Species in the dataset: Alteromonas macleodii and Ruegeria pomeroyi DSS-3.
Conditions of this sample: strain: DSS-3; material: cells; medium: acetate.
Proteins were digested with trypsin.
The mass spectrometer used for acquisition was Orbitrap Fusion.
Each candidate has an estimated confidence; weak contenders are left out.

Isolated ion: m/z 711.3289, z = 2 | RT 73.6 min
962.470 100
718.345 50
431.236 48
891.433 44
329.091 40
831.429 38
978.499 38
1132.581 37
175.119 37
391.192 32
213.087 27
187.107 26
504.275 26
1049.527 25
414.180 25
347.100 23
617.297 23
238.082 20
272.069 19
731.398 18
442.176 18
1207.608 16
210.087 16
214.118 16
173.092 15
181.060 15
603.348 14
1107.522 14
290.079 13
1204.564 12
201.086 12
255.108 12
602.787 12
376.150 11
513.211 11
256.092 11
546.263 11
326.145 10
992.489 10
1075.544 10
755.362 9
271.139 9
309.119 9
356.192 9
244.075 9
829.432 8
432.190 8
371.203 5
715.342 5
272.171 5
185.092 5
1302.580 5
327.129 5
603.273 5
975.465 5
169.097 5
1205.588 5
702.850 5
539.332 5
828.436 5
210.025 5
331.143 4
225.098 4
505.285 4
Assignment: EC[Carbamidomethyl]GIAC[Carbamidomethyl]QVISER [99%]
Molecular formula: C56H96N18O21S2
Monoisotopic mass: 1420.6439 Da
Matched intensity: 41%
Backbone bonds with an ion: 9 of 11
Protein match: Ribosomal RNA small subunit methyltransferase G (rsmG, Q5LWF2)
Peak annotations:
y1 175.12
b2-H2O 272.07
b2 290.08
b3-H2O 329.09
internal C[Carbamidomethyl]GI 331.14
b3 347.10
y3 391.19
b4-H2O 442.18
y4 504.28
b5-H2O 513.21
y5 603.35
y6 731.40
y7 891.43
y8 962.47
y9 1075.54
y10 1132.58